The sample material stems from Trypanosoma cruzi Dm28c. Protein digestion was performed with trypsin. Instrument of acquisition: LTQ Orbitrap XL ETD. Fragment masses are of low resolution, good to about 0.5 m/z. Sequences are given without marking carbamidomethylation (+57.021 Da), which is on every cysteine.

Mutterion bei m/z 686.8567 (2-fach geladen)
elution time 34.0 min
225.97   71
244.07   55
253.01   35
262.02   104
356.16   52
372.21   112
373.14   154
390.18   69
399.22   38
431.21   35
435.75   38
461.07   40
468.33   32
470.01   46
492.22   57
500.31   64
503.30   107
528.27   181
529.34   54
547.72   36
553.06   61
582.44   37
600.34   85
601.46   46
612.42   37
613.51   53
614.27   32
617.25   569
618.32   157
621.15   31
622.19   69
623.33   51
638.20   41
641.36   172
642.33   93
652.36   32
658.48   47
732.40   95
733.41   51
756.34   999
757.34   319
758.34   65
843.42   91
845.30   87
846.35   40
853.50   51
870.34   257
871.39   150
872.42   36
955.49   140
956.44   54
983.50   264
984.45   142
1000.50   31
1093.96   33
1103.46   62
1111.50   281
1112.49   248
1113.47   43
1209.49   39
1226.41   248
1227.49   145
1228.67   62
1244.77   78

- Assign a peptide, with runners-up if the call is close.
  {"LREEIDNLQDK": "almost certain"}

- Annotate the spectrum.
  262.02	y2
390.18	y3
503.30	y4
617.25	y5
732.40	y6
845.30	y7
1103.46	y9
399.22	b3
528.27	b4
641.36	b5
756.34	b6
870.34	b7
983.50	b8
1111.50	b9
1226.41	b10
244.07	y2-H2O
372.21	y3-H2O
373.14	y3-NH3
600.34	y5-NH3
253.01	b2-NH3
853.50	b7-NH3
1209.49	b10-NH3
500.31	a4
955.49	a8
529.34	b4 M+1
618.32	y5 M+1
642.33	b5 M+1
733.41	y6 M+1
757.34	b6 M+1
846.35	y7 M+1
871.39	b7 M+1
984.45	b8 M+1
1112.49	b9 M+1
1227.49	b10 M+1

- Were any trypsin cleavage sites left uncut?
  The peptide has 1, after R2.

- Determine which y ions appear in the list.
  y2, y3, y4, y5, y6, y7 and y9.

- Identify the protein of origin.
  C2 domain-containing protein (TCDM_11424, V5B4V3), residues 356 to 366.

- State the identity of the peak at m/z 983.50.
  m/z 983.50 = b8; the first 8 residues (LREEIDNL), charge 1+.